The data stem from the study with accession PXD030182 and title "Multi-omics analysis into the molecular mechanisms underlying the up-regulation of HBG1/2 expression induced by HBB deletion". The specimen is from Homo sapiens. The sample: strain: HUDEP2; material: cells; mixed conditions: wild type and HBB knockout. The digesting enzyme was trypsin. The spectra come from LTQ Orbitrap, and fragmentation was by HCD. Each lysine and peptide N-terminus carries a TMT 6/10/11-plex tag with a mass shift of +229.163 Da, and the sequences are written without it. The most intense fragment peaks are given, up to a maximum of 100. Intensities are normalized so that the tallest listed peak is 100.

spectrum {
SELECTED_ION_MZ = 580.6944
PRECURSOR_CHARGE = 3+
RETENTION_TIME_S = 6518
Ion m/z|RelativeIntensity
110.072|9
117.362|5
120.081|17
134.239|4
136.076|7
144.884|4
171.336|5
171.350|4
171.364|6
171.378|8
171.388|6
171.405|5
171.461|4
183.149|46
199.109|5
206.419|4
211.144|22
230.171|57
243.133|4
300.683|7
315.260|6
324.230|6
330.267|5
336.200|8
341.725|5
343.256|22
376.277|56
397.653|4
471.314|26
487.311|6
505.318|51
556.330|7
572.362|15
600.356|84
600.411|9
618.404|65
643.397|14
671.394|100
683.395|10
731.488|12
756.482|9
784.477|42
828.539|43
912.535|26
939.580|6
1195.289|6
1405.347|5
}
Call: LQEALQPILEK
Confidence in the match: almost certain, 99%
Next best: none found
Matched intensity: 82%
Backbone bonds with an ion: 10 of 10
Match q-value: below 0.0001
From protein: Regulator of G-protein signaling 14 (RGS14, O43566)
Location: 396-406
Organism: Homo sapiens
Observed mass: 1739.061 Da
What each peak is:
183.149 → int(PI-CO)
211.144 → int(PI)
230.171 → intact tag
243.133 → int(LE)
315.260 → a1
324.230 → int(PIL)
343.256 → b1
376.277 → y1
471.314 → b2
487.311 → y2-H2O
505.318 → y2
572.362 → a3
600.356 → b3
618.404 → y3
643.397 → a4
671.394 → b4
731.488 → y4
756.482 → a5
784.477 → b5
828.539 → y5
912.535 → b6
939.580 → y6-NH3